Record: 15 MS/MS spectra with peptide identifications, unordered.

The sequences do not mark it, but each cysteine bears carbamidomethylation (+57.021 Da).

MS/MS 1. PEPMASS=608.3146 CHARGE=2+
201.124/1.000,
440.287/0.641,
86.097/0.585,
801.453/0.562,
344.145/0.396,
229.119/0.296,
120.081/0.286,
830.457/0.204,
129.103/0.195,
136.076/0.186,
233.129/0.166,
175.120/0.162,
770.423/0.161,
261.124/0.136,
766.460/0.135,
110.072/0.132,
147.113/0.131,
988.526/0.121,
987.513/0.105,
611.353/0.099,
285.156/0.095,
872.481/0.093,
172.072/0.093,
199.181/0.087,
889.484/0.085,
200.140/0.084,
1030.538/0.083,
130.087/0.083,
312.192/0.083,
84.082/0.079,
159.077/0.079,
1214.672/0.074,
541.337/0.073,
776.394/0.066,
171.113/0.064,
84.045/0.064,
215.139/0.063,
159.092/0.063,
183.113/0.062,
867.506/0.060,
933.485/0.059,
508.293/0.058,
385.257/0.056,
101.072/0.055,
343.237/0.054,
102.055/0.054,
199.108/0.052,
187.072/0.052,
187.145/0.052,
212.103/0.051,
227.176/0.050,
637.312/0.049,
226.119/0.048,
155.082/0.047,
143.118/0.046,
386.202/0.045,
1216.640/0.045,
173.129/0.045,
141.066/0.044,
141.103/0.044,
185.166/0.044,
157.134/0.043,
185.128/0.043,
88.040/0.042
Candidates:
* DIDAPYTPPVK: secure, 99%
What each peak is: 84.082 [Imm-K-17], 86.097 [Imm-L/I], 88.040 [a1], 129.103 [y1-18], 130.087 [y1-17], 136.076 [Imm-Y], 147.113 [y1], 159.077 [internal DA-28], 171.113 [internal TP-28], 187.072 [internal DA], 199.108 [internal TP], 201.124 [a2], 229.119 [b2], 233.129 [internal PY-28], 261.124 [internal PY], 343.237 [y3], 344.145 [b3], 440.287 [y4], 541.337 [y5], 801.453 [y7], 872.481 [y8], 987.513 [y9]

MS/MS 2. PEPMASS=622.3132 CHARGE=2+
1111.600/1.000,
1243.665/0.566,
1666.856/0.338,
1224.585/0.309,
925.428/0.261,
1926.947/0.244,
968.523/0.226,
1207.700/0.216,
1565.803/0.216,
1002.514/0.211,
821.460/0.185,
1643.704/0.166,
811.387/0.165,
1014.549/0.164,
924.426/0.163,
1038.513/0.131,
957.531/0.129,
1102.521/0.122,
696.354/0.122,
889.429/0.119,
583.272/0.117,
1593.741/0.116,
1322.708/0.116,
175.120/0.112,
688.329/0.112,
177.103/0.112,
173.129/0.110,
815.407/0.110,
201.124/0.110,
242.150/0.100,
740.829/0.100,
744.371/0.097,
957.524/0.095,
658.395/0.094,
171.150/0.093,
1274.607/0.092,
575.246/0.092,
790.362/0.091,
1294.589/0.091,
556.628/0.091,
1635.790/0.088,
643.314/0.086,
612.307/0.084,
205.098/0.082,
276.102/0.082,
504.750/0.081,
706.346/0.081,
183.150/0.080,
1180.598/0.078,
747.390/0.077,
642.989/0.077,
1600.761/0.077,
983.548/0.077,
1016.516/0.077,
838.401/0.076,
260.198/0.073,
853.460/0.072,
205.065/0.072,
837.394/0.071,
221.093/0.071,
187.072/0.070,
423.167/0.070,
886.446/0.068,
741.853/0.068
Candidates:
* M(ox)QFYAVEIAR: probable, 90%
What each peak is: 175.120 [y1], 276.102 [b2], 423.167 [b3], 658.395 [y6], 821.460 [y7], 968.523 [y8]

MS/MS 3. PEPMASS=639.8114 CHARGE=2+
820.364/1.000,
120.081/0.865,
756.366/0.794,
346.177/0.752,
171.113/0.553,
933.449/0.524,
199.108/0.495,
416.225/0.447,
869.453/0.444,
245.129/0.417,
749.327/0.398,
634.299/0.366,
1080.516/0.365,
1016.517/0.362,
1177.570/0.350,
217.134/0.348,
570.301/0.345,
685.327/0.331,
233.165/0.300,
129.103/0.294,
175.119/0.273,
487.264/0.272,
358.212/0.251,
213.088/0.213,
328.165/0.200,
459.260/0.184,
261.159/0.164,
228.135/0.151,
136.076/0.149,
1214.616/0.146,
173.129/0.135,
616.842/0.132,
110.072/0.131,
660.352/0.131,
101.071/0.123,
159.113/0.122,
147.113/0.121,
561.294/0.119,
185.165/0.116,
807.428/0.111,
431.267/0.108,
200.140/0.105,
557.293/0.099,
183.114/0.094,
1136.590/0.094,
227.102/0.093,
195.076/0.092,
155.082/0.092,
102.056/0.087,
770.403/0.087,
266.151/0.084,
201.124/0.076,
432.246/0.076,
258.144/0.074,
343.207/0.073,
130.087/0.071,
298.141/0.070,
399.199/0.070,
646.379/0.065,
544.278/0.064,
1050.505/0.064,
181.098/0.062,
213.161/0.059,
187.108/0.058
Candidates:
* TPFLADM(ox)APSGR: secure, 99%
What each peak is: 120.081 [Imm-F], 171.113 [a2], 175.119 [y1], 181.098 [b2-18], 199.108 [b2], 217.134 [internal PF-28], 233.165 [internal FL-28], 245.129 [internal PF], 261.159 [internal FL], 328.165 [b3-18], 346.177 [b3], 358.212 [internal PFL], 399.199 [y4-17], 416.225 [y4], 431.267 [a4], 459.260 [b4], 487.264 [y5], 544.278 [internal PFLAD], 570.301 [y6-64], 634.299 [y6], 685.327 [y7-64], 749.327 [y7], 756.366 [y8-64], 820.364 [y8], 869.453 [y9-64], 933.449 [y9], 1016.517 [y10-64], 1080.516 [y10], 1177.570 [y11]

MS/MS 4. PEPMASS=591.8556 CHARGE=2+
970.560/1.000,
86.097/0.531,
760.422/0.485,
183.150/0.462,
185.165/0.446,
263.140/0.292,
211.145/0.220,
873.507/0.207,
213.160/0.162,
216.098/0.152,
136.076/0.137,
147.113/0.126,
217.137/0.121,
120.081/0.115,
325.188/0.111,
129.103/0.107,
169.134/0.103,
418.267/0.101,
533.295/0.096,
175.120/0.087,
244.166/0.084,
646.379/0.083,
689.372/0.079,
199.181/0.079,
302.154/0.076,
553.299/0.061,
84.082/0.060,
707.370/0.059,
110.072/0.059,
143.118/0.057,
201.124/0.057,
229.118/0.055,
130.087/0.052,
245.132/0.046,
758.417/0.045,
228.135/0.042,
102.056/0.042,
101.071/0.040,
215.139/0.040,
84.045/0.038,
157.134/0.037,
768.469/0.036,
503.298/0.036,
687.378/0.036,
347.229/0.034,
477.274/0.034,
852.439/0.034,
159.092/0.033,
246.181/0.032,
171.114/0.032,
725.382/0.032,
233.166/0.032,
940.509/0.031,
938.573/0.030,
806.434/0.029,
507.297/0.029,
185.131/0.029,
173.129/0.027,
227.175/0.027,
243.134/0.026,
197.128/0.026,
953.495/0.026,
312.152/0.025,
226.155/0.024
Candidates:
* VLPLNLDATVK: secure, 99%
What each peak is: 84.082 [Imm-K-17], 86.097 [Imm-L/I], 129.103 [y1-18], 130.087 [y1-17], 147.113 [y1], 173.129 [internal TV-28], 183.150 [internal LP-28], 185.165 [a2], 201.124 [internal TV], 211.145 [internal LP], 213.160 [b2], 228.135 [internal LN], 229.118 [internal LD], 246.181 [y2], 325.188 [internal PLN], 347.229 [y3], 418.267 [y4], 477.274 [y9-17^2], 533.295 [y5], 553.299 [internal PLNLD], 646.379 [y6], 760.422 [y7], 873.507 [y8], 970.560 [y9]

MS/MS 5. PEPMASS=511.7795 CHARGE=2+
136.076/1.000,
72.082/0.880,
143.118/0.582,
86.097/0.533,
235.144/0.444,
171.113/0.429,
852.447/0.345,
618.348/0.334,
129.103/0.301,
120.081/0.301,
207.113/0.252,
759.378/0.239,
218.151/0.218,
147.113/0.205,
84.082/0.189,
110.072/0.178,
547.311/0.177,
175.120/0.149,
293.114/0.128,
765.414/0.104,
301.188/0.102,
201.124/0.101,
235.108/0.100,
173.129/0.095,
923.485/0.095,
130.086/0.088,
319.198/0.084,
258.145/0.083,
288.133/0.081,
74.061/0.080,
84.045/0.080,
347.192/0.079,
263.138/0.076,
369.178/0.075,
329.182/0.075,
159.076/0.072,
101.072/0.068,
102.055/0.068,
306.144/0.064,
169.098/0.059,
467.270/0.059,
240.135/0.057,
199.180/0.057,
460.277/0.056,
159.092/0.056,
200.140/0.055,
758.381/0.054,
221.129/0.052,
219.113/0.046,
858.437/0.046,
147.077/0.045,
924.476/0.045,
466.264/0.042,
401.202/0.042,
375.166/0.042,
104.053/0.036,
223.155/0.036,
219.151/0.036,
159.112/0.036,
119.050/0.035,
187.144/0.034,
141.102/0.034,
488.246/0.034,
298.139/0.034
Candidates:
* VASFASLEAK: secure, 99%
What each peak is: 72.082 [Imm-V], 84.045 [Imm-E-18], 84.082 [Imm-K-17], 86.097 [Imm-L/I], 102.055 [Imm-E], 120.081 [Imm-F], 129.103 [y1-18], 130.086 [y1-17], 143.118 [a2], 147.113 [y1], 159.076 [internal AS], 171.113 [b2], 200.140 [y2-18], 201.124 [y2-17], 207.113 [internal SF-28], 218.151 [y2], 219.113 [internal FA], 235.108 [internal SF], 240.135 [b3-18], 258.145 [b3], 288.133 [internal ASF-18], 306.144 [internal ASF], 329.182 [y3-18], 347.192 [y3], 401.202 [internal ASLE], 460.277 [y4], 547.311 [y5], 618.348 [y6], 765.414 [y7], 852.447 [y8], 858.437 [b9-18], 923.485 [y9]

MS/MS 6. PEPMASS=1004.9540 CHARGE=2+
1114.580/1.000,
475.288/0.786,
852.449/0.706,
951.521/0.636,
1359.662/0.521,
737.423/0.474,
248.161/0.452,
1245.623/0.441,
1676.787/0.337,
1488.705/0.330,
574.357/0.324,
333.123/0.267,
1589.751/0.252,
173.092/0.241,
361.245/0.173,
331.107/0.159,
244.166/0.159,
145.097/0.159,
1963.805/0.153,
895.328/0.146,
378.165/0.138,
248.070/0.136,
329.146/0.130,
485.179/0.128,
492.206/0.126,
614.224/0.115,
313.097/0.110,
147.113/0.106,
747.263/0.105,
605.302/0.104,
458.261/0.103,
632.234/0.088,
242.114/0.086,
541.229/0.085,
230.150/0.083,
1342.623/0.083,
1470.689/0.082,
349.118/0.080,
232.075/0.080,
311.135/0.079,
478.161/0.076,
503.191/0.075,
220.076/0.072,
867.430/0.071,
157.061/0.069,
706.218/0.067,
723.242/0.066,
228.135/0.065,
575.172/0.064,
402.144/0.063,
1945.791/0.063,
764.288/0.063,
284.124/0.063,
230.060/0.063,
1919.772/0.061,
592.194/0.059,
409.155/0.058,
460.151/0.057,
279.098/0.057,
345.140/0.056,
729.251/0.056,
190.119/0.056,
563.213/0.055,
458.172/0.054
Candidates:
* TACSTENMYVDYVNITK: secure, 99%
What each peak is: 145.097 [a2], 147.113 [y1], 173.092 [b2], 220.076 [internal CS-28], 228.135 [internal NI], 230.060 [internal CS-18], 230.150 [y2-18], 232.075 [internal AC], 248.070 [internal CS], 248.161 [y2], 279.098 [internal DY], 331.107 [internal CST-18], 333.123 [b3], 345.140 [internal TEN], 349.118 [internal CST], 361.245 [y3], 378.165 [internal YVD], 402.144 [b4-18], 409.155 [internal NMY], 458.261 [y4-17], 475.288 [y4], 478.161 [internal CSTE], 492.206 [internal DYVN], 503.191 [b5-18], 541.229 [internal YVDY], 574.357 [y5], 632.234 [b6-18], 737.423 [y6], 747.263 [b7-17], 764.288 [b7], 852.449 [y7], 895.328 [b8], 951.521 [y8], 1114.580 [y9], 1245.623 [y10], 1359.662 [y11], 1470.689 [y12-18], 1488.705 [y12], 1589.751 [y13], 1676.787 [y14]

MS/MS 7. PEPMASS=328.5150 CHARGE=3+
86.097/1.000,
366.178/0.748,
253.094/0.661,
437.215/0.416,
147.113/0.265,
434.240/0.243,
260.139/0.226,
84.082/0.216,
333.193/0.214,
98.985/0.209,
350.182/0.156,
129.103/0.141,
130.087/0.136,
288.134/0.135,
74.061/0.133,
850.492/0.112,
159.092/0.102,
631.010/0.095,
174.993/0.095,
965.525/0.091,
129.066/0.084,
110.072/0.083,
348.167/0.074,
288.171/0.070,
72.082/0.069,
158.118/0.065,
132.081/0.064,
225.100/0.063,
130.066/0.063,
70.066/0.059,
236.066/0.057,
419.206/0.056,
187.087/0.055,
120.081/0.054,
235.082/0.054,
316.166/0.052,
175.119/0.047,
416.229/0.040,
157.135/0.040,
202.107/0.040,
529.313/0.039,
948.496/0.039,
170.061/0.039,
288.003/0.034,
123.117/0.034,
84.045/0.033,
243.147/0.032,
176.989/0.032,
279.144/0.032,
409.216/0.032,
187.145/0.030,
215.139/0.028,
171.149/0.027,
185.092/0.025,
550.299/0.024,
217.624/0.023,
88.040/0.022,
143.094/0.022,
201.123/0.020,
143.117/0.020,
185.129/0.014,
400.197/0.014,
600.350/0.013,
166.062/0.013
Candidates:
* DHLALTWK: secure, 99%
What each peak is: 74.061 [y1^2], 84.082 [Imm-K-17], 86.097 [Imm-L/I], 88.040 [a1], 110.072 [Imm-H], 129.103 [y1-18], 130.087 [y1-17], 147.113 [y1], 157.135 [internal LA-28], 159.092 [Imm-W], 185.129 [internal LA], 187.145 [internal LT-28], 215.139 [internal LT], 217.624 [y3^2], 225.100 [a2], 235.082 [b2-18], 253.094 [b2], 260.139 [internal TW-28], 288.134 [internal TW], 316.166 [y2-17], 333.193 [y2], 348.167 [b3-18], 366.178 [b3], 416.229 [y3-18], 419.206 [b4-18], 434.240 [y3], 437.215 [b4], 529.313 [y4-18], 550.299 [b5], 600.350 [y5-18], 850.492 [y7-18]

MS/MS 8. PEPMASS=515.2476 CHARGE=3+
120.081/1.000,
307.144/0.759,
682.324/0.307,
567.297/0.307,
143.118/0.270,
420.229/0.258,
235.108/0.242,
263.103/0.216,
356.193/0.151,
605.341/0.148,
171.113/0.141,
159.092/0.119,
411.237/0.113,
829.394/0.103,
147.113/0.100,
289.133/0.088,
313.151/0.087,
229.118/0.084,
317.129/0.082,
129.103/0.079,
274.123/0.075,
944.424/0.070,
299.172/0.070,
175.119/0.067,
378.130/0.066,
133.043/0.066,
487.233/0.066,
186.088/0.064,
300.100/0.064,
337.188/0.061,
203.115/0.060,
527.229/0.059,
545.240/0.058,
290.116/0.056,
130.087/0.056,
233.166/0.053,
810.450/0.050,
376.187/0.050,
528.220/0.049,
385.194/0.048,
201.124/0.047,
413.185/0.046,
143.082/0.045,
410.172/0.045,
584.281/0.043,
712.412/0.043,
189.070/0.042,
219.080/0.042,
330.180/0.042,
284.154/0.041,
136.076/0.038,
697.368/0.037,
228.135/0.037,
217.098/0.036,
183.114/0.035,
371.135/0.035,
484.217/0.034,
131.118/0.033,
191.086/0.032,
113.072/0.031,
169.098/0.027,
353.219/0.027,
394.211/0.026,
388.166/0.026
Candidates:
* AVQGMLDFDFICK: secure, 99%
What each peak is: 120.081 [Imm-F], 129.103 [y1-18], 130.087 [y1-17], 133.043 [Imm-C(cam)], 143.118 [a2], 147.113 [y1], 171.113 [b2], 186.088 [internal QG], 189.070 [internal GM], 201.124 [internal LD-28], 228.135 [internal VQ], 229.118 [internal LD], 235.108 [internal DF-28], 263.103 [internal DF], 274.123 [internal IC], 284.154 [y4^2], 289.133 [y2-18], 290.116 [y2-17], 299.172 [b3], 307.144 [y2], 317.129 [internal QGM], 356.193 [b4], 376.187 [internal LDF], 378.130 [internal DFD], 410.172 [internal FDF], 420.229 [y3], 487.233 [b5], 567.297 [y4], 682.324 [y5], 829.394 [y6], 944.424 [y7]

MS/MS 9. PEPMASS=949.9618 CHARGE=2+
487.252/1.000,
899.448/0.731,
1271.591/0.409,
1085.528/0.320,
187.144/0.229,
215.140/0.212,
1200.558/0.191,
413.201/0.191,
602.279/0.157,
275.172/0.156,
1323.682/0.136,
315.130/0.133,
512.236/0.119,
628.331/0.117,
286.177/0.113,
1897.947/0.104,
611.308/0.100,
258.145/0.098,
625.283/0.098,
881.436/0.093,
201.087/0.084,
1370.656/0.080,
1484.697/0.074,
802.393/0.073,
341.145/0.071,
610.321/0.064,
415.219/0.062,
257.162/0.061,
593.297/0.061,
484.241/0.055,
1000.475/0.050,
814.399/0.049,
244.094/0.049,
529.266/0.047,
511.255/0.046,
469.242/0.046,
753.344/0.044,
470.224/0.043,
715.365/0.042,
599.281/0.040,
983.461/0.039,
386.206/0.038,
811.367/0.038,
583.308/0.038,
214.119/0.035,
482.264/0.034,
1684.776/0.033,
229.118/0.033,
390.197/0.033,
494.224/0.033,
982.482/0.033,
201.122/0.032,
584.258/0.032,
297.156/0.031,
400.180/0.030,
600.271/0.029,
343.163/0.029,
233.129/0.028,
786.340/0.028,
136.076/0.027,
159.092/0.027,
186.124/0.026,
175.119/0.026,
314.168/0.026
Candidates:
* TLAENVADWPSLDPDQK: secure, 99%
What each peak is: 159.092 [Imm-W], 186.124 [internal NV-28], 187.144 [a2], 201.087 [internal AE], 201.122 [internal SL], 214.119 [internal NV], 215.140 [b2], 229.118 [internal LD], 244.094 [internal EN], 257.162 [y2-18], 258.145 [y2-17], 275.172 [y2], 286.177 [b3], 315.130 [internal AEN], 341.145 [internal PDQ], 343.163 [internal ENV], 390.197 [y3], 400.180 [internal NVAD], 413.201 [internal PSLD], 415.219 [b4], 469.242 [y4-18], 470.224 [y4-17], 487.252 [y4], 511.255 [b5-18], 512.236 [b5-17], 529.266 [b5], 602.279 [y5], 610.321 [b6-18], 611.308 [b6-17], 625.283 [internal PSLDPD], 628.331 [b6], 715.365 [y6], 802.393 [y7], 814.399 [b8], 881.436 [y8-18], 899.448 [y8], 1000.475 [b9], 1085.528 [y9], 1200.558 [y10], 1271.591 [y11], 1370.656 [y12], 1484.697 [y13], 1684.776 [y15]

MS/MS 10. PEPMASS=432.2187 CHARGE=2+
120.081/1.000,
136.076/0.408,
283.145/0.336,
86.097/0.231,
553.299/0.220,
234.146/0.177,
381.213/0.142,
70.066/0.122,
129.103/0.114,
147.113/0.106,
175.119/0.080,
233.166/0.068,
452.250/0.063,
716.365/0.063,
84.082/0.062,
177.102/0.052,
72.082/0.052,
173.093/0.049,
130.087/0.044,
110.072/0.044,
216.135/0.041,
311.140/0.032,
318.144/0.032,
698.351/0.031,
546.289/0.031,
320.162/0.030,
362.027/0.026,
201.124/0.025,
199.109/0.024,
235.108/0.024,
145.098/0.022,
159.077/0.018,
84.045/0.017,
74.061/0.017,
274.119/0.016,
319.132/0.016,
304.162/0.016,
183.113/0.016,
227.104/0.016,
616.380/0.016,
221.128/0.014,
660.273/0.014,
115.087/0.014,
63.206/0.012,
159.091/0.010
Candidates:
* FYTAFSK: secure, 99%
What each peak is: 74.061 [Imm-T], 84.082 [Imm-K-17], 120.081 [Imm-F], 129.103 [y1-18], 130.087 [y1-17], 136.076 [Imm-Y], 145.098 [internal TA-28], 147.113 [y1], 173.093 [internal TA], 216.135 [y2-18], 234.146 [y2], 235.108 [internal FS], 283.145 [a2], 311.140 [b2], 320.162 [internal TAF], 381.213 [y3], 452.250 [y4], 553.299 [y5], 698.351 [y6-18], 716.365 [y6]

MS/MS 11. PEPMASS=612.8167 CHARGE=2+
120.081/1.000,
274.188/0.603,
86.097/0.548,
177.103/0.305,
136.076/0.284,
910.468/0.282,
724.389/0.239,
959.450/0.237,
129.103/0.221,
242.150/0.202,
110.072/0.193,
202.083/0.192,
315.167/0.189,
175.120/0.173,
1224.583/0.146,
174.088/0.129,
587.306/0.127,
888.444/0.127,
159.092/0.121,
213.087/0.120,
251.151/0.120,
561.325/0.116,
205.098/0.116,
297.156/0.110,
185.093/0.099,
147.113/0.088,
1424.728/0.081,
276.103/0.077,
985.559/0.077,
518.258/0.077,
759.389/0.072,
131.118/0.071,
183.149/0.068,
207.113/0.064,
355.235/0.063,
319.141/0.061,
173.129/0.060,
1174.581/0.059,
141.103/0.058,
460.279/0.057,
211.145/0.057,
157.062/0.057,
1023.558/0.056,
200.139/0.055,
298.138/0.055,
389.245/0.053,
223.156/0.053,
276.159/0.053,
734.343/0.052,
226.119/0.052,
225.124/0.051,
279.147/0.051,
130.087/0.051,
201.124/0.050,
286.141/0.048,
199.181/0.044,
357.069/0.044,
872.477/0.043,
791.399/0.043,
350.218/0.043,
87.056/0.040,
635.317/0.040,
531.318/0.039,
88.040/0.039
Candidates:
* NSLWYTALEK: secure, 99%
What each peak is: 86.097 [Imm-L/I], 87.056 [a1], 129.103 [y1-18], 130.087 [y1-17], 136.076 [Imm-Y], 147.113 [y1], 159.092 [Imm-W], 174.088 [a2], 202.083 [b2], 276.159 [y2], 297.156 [b3-18], 298.138 [b3-17], 315.167 [b3], 460.279 [y4], 561.325 [y5], 724.389 [y6], 910.468 [y7], 1023.558 [y8]

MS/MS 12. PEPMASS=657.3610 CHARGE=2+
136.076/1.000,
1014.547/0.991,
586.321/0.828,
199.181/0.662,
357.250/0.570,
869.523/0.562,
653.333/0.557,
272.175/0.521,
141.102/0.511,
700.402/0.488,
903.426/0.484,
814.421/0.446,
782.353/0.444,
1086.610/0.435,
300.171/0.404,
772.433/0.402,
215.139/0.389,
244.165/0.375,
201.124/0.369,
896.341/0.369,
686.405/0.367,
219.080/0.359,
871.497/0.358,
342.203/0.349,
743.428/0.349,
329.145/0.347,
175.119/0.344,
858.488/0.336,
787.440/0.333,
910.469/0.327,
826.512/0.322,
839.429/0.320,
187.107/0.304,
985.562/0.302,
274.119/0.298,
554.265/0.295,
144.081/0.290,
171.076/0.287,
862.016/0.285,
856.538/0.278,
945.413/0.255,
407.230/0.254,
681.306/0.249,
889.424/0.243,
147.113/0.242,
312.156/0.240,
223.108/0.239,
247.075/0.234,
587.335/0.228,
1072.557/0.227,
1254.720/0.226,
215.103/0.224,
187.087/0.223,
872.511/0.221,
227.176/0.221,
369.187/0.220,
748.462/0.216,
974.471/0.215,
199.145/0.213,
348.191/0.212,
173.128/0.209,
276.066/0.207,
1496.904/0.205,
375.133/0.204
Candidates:
* LWSIEVPVDGAK: probable, 90%
What each peak is: 147.113 [y1], 201.124 [y2-17], 272.175 [a2], 300.171 [b2], 586.321 [y6], 1014.547 [y10]

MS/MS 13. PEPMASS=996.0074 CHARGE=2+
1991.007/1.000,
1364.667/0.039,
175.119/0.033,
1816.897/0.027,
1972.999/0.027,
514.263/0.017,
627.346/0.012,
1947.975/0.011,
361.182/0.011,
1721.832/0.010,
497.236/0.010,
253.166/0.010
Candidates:
* LRDEIPTAEYLISEADR: probable, 90%
What each peak is: 175.119 [y1], 253.166 [b2-17], 361.182 [y3], 497.236 [b4-17], 514.263 [b4], 627.346 [b5], 1364.667 [y12], 1721.832 [y15], 1816.897 [b16], 1991.007 [parent]

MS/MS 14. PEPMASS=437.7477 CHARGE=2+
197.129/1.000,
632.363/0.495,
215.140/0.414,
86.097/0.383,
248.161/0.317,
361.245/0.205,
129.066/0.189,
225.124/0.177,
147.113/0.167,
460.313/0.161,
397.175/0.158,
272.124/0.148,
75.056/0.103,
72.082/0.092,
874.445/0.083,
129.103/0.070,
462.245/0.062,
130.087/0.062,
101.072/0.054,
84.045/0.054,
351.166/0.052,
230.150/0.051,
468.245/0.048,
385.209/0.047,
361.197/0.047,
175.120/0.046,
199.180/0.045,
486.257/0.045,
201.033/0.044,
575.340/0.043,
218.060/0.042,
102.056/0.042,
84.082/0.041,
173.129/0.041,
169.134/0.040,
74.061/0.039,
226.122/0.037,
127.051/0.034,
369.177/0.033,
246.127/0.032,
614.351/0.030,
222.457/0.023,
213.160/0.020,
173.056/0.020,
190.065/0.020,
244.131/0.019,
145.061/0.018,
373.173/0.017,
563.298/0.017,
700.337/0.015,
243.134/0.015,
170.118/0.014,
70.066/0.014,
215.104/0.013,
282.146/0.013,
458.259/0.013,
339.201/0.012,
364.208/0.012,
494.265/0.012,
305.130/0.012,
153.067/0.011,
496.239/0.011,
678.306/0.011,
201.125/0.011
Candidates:
* EIGDVLTK: secure, 99%
What each peak is: 72.082 [Imm-V], 74.061 [Imm-T], 84.045 [Imm-E-18], 84.082 [Imm-K-17], 86.097 [Imm-L/I], 102.056 [a1], 129.103 [y1-18], 130.087 [y1-17], 145.061 [internal GD-28], 147.113 [y1], 173.056 [internal GD], 213.160 [internal VL], 215.104 [internal DV], 215.140 [a2], 225.124 [b2-18], 230.150 [y2-18], 243.134 [b2], 248.161 [y2], 272.124 [internal GDV], 282.146 [b3-18], 361.245 [y3], 385.209 [internal IGDV], 397.175 [b4-18], 460.313 [y4], 496.239 [b5-18], 575.340 [y5], 614.351 [y6-18], 632.363 [y6]

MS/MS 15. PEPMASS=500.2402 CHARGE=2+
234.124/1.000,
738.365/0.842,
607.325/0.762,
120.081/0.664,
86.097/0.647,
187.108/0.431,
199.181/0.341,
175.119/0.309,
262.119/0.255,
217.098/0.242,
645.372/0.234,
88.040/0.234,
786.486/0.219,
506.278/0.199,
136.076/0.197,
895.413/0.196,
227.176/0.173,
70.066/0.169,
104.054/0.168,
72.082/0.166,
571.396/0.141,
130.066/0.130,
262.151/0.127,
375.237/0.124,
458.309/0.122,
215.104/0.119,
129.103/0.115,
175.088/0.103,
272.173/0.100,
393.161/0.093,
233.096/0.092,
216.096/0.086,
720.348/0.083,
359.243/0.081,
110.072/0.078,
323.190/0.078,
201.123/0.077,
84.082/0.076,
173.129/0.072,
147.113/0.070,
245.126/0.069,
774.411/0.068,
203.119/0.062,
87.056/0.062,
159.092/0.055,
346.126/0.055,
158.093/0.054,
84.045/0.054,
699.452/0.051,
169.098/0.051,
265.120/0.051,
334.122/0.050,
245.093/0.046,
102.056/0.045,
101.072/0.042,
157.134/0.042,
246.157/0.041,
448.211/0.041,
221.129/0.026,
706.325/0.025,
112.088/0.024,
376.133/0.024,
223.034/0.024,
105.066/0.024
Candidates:
* NFMTMISR: secure, 99%
What each peak is: 86.097 [Imm-L/I], 87.056 [a1], 104.054 [Imm-M], 112.088 [Imm-R-17], 120.081 [Imm-F], 158.093 [y1-17], 173.129 [internal IS-28], 175.119 [y1], 201.123 [internal IS], 233.096 [internal MT], 234.124 [a2], 245.093 [b2-17], 245.126 [y2-17], 262.119 [b2], 262.151 [y2], 375.237 [y3], 376.133 [b3-17], 393.161 [b3], 506.278 [y4], 607.325 [y5], 720.348 [y6-18], 738.365 [y6]

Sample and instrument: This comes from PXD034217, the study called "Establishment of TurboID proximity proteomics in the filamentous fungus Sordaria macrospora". Species of origin: Sordaria macrospora. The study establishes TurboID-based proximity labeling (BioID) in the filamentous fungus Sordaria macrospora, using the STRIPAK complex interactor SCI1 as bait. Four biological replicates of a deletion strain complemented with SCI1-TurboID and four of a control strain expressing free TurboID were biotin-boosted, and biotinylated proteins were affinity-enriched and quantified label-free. The proteins had been digested by trypsin. Instrument | Q Exactive HF. The peak lists were processed by MaxQuant, which moves fragments of known charge to their 1+ m/z.